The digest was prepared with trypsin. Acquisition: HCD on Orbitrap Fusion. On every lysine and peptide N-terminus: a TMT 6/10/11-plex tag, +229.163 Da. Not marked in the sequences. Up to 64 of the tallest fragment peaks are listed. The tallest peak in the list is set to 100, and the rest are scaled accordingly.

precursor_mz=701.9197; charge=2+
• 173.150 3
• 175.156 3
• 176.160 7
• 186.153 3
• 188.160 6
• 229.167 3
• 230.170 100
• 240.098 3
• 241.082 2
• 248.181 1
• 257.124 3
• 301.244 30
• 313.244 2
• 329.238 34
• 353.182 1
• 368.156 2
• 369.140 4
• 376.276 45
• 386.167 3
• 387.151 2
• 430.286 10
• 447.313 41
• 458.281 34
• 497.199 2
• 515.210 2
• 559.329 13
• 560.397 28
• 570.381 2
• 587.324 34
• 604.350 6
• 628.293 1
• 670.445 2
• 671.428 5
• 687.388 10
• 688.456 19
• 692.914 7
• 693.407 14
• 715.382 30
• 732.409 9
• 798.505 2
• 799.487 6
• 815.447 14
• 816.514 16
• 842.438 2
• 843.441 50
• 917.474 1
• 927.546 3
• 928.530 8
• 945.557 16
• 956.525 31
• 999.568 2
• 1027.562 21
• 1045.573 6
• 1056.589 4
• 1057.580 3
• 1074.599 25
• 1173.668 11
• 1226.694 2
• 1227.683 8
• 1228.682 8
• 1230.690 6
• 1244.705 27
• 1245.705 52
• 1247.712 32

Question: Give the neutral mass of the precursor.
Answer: Neutral mass = 2 × (m/z − 1.00728) = 1401.825 Da.

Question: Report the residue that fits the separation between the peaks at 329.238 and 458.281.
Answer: Subtraction gives 129.043, which matches the residue mass of glutamate (E) (129.043).

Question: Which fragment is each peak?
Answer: 376.276 y1+ +K, 447.313 y2+ +A, 560.397 y3+ +L, 688.456 y4+ +Q, 816.514 y5+ +Q, 945.557 y6+ +E, 1074.599 y7+ +E, 329.238 b1+ +V, 458.281 b2+ +E, 587.324 b3+ +E, 715.382 b4+ +Q, 843.441 b5+ +Q, 956.525 b6+ +L, 1027.562 b7+ +A, 670.445 y4-H2O+, 671.428 y4-NH3+, 799.487 y5-NH3+, 927.546 y6-H2O+, 928.530 y6-NH3+, 1056.589 y7-H2O+, 1057.580 y7-NH3+, 301.244 a1+, 430.286 a2+, 559.329 a3+, 687.388 a4+, 815.447 a5+, 999.568 a7+, 692.914 precursor-H2O++, 693.407 precursor-NH3++, 257.124 QQ internal, 368.156 EQQ-H2O internal, 369.140 EEQ-H2O internal, 386.167 EQQ internal, 387.151 EEQ internal, 515.210 EEQQ internal, 230.170 cleaved tag

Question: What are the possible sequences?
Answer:
1) VEEQQLAK, confident

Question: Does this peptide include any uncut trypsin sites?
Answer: Zero missed sites.

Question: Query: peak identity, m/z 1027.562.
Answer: mz=1027.562; ion=b7+; description=the first 7 residues (VEEQQLA), charge 1+

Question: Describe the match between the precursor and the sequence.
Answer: The mass error is +1.1 ppm, as the calculated m/z is 701.9189.